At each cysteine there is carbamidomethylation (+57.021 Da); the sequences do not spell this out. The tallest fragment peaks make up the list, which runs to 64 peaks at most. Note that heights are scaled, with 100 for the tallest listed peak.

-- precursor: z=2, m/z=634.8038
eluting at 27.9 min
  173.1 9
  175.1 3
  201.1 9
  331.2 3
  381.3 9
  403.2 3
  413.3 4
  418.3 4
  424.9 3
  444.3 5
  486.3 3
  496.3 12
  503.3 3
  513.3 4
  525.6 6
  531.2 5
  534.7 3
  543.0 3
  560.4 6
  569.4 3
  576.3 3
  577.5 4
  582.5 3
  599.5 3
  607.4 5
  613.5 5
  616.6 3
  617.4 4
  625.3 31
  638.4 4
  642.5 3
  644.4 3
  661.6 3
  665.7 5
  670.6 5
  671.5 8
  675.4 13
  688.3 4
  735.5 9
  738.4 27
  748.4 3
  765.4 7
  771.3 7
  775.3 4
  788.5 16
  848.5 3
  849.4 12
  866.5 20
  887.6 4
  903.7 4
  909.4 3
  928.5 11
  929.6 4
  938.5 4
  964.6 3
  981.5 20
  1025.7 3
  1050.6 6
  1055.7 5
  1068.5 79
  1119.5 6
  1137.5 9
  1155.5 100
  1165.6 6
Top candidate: ISSDQIEDYAK, very strong, 99%
PTMs: none | Elemental formula: C54H85N13O22 | Monoisotopic mass: 1267.5932 Da | Mass error: -0.1 ppm | Explained intensity: 63% | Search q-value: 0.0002 | Precursor neutral mass: 1267.593 Da
Labelled peaks: 381.3 (y3), 496.3 (y4), 625.3 (y5), 738.4 (y6), 866.5 (y7), 981.5 (y8), 1068.5 (y9), 1155.5 (y10), 201.1 (b2), 403.2 (b4), 531.2 (b5), 644.4 (b6), 607.4 (y5-18), 848.5 (y7-18), 849.4 (y7-17), 1050.6 (y9-18), 1137.5 (y10-18), 513.3 (b5-18), 173.1 (a2), 503.3 (a5)

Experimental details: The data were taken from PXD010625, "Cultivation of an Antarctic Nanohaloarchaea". Sample details: run type: fraction series; organism: Candidatus Nanohaloarchaeum antarcticus with Halorubrum lacusprofundi (enrichment co-culture); material: cells (whole cell protein extract); extract: SDS-PAGE gel slice, in-gel trypsin digest; fraction: gel slice 95-175 kDa. Protease for the digest: trypsin. Instrument = Orbitrap Fusion Lumos. Fragments were measured at unit resolution, so match them within 0.5 m/z.